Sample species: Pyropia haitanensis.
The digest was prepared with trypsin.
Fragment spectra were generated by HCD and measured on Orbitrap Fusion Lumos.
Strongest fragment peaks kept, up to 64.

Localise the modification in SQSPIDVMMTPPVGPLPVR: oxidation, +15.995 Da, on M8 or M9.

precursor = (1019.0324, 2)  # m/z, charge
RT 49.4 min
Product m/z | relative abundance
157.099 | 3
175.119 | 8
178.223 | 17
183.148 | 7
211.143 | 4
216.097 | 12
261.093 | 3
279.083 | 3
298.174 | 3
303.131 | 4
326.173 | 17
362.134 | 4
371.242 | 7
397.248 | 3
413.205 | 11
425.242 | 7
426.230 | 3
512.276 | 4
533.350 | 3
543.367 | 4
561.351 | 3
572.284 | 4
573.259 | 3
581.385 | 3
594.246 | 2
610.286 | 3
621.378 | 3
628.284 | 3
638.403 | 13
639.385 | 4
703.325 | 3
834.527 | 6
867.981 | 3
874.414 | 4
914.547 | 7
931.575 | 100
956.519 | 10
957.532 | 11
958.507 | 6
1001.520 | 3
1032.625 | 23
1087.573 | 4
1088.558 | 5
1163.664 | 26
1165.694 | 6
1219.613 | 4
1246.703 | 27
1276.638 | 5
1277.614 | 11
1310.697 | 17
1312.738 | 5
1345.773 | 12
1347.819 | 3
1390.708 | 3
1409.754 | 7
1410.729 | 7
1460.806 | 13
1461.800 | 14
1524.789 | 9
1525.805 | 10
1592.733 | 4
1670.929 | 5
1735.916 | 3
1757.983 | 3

A fit to b8 at 874.414 and y11 at 1163.664 is obtained with M8 and not with M9. Modification site M8, peptide SQSPIDVM[Oxidation]MTPPVGPLPVR.

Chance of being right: 99%
Peak assignments: 175.119 is y1, 371.242 is y3, 581.385 is y5, 638.403 is y6, 834.527 is y8, 931.575 is y9, 1032.625 is y10, 1163.664 is y11, 1310.697 is y12, 1409.754 is y13, 1524.789 is y14, 867.981 is y16^2, 216.097 is b2, 303.131 is b3, 628.284 is b6, 874.414 is b8, 621.378 is y6-NH3, 914.547 is y9-NH3, 1246.703 is y12-CH4SO, 1345.773 is y13-CH4SO, 1460.806 is y14-CH4SO, 1670.929 is y16-CH4SO, 610.286 is b6-H2O, 157.099 is internal-VG, 183.148 is internal-PI-CO, 211.143 is internal-PI, 279.083 is internal-M[Oxidation]M, 326.173 is internal-PID, 413.205 is internal-SPID, 425.242 is internal-PIDV, 1461.800 is y14-CH4SO 13C, 1525.805 is y14 13C